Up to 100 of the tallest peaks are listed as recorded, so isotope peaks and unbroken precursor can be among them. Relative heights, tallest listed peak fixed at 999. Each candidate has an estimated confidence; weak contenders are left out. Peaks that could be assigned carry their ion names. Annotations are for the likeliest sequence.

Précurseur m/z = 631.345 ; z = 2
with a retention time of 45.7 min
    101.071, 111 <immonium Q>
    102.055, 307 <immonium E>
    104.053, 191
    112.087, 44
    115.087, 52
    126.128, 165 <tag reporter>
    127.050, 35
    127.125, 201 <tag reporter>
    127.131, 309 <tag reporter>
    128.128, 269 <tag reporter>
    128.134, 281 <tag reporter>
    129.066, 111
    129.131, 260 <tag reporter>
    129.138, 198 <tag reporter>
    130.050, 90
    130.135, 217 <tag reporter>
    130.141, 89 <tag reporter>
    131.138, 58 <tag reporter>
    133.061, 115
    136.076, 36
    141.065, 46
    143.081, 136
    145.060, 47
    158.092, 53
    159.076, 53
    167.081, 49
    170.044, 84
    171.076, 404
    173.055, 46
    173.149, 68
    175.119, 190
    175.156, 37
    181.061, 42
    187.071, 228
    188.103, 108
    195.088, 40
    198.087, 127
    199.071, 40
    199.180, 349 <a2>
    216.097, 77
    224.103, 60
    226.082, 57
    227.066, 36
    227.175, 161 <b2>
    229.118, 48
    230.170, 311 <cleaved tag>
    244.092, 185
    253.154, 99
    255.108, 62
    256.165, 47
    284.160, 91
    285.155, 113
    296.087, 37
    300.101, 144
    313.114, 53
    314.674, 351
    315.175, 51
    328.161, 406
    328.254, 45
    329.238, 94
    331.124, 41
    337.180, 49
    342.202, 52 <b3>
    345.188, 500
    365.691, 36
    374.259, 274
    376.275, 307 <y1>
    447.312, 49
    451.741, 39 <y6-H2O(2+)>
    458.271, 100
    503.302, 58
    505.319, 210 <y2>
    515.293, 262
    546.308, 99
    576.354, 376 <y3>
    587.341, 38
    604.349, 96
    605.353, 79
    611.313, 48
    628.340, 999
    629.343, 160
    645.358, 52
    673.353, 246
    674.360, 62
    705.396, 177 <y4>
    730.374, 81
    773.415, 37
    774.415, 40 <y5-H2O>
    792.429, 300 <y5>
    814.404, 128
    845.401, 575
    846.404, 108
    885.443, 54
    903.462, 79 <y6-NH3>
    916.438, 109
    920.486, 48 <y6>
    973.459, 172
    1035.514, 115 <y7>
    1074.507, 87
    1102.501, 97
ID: ILDQSEAEK[TMT6plex] - 99%
PTMs: a TMT 6/10/11-plex tag on K9; Share of listed intensity explained: 35%; Bond coverage: 7 of 8; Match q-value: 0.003; Species: Mus musculus; Measured neutral mass: 1260.675 Da

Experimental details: The analysed material came from Mus musculus. The sample: material: primary lung fibroblasts; tmt channels: control, hypoosmotic, hyperosmotic, low temperature, high temperature (duplicates) mixed in one run. Protein digestion was performed with trypsin. The measurements used Q Exactive as the mass spectrometer and HCD for fragmentation.